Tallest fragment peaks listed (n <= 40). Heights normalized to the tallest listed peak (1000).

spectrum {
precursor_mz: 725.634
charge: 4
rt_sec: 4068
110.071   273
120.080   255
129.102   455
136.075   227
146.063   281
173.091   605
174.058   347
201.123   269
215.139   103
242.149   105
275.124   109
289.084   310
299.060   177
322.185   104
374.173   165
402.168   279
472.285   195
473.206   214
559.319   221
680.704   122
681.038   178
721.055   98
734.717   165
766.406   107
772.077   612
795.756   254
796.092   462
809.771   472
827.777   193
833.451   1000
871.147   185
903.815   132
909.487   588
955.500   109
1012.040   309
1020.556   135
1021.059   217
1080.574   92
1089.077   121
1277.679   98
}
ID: (ac)-MDIAIHHPWIRRPFFPFHSPSRL
Probability: 0.90
Mods: acetylation on the N-terminus
Molecular formula: C138H199N39O29S
Matched intensity: 56%
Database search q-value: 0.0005
Taxon: Homo sapiens
Precursor neutral mass: 2898.507 Da
Residues the ladder does not order: P8-H18, P20-L23
Annotation: y18+++ (772.077) | y22+++ (909.487) | y19+++ (809.771) | b1+ (174.058) | b2+ (289.084) | y16-NH3++ (1012.040) | a1+ (146.063) | b3+ (402.168) | imm H (110.071) | imm F (120.080) | y5+ (559.319) | y16++ isotope (1021.059) | b4+ (473.206) | y4+ (472.285) | y21+++ (871.147) | y16+++ isotope (681.038) | a3+ (374.173) | y16++ (1020.556) | y16+++ (680.704) | y17++ (1089.077) | internal HH (275.124) | internal AIH (322.185) | y17-NH3++ (1080.574)

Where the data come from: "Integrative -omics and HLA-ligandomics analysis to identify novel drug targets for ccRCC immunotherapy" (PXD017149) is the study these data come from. Organism: Homo sapiens. Experimental condition: material: tumor tissue; clinical group: clear cell renal cell carcinoma; extract: HLA class II peptides (Tü39 and L243 immunoprecipitation). The analysis was done without digesting the sample with a protease. Acquired on LTQ Orbitrap with HCD.